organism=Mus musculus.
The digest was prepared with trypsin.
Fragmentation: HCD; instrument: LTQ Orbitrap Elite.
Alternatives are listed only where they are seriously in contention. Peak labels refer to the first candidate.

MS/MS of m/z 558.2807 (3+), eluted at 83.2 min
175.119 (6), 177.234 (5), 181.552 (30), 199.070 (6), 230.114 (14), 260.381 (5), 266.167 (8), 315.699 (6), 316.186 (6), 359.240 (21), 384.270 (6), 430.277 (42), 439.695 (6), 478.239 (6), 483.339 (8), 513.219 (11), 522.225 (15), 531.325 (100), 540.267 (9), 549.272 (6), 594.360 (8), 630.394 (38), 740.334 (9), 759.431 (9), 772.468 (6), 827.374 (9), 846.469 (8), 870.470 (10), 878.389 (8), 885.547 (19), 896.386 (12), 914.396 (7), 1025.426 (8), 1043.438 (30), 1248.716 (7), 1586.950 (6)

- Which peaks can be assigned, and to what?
  y1+ 175.119, y3+ 359.240, y4+ 430.277, y5+ 531.325, y5++ 266.167, y6+ 630.394, y6++ 315.699, y7+ 759.431, y8+ 846.469, b5+ 478.239, b7+ 740.334, b8+ 827.374, b9+ 914.396, b10+ 1043.438, b10++ 522.225, b9-H2O+ 896.386, b10-H2O+ 1025.426, b10-H2O++ 513.219

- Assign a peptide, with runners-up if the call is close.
  SPGHVDFSSEVTAALR (0.99)